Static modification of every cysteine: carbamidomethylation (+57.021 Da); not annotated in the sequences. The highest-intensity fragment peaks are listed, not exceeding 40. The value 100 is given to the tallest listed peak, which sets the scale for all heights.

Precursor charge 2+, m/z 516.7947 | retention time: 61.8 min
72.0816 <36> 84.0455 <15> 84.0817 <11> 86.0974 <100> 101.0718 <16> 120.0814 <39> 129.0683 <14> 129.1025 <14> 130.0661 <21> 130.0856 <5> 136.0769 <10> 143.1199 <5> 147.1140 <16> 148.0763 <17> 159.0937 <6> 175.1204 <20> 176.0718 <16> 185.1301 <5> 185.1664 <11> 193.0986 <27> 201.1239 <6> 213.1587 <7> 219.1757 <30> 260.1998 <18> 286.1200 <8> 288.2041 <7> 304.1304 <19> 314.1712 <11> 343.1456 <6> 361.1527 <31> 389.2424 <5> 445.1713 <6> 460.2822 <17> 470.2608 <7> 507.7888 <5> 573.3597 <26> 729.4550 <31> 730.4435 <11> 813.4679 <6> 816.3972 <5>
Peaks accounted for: 72.0816 [imm V], 84.0455 [imm E-18], 84.0817 [imm K-17], 86.0974 [imm L/I], 101.0718 [imm Q], 120.0814 [imm F], 129.1025 [y_1-18], 130.0856 [y_1-17], 147.1140 [y_1], 148.0763 [a_1], 176.0718 [b_1], 185.1301 [internal-IA], 260.1998 [y_2], 286.1200 [b_2-18], 304.1304 [b_2], 314.1712 [internal-IAE], 343.1456 [b_3-18], 361.1527 [b_3], 389.2424 [y_3], 460.2822 [y_4], 507.7888 [precursor-18^2], 573.3597 [y_5], 729.4550 [y_7]
Putative peptide: [+27.9949]-FQGVIAELK
Chance of being right: 90%
Mods: formylation on the N-terminus
Calculated monoisotopic mass: 1031.5651 Da
Precursor error: +9.4 ppm
Explained intensity: 70%
Organism: Homo sapiens

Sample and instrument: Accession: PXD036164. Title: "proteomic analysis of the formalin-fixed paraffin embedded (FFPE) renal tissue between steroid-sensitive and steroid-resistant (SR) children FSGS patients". Derived from Homo sapiens. Recorded for this sample: material: kidney biopsy, formalin-fixed paraffin-embedded; clinical group: focal segmental glomerulosclerosis (children). For digestion, trypsin was used. Acquisition: HCD on Q Exactive HF.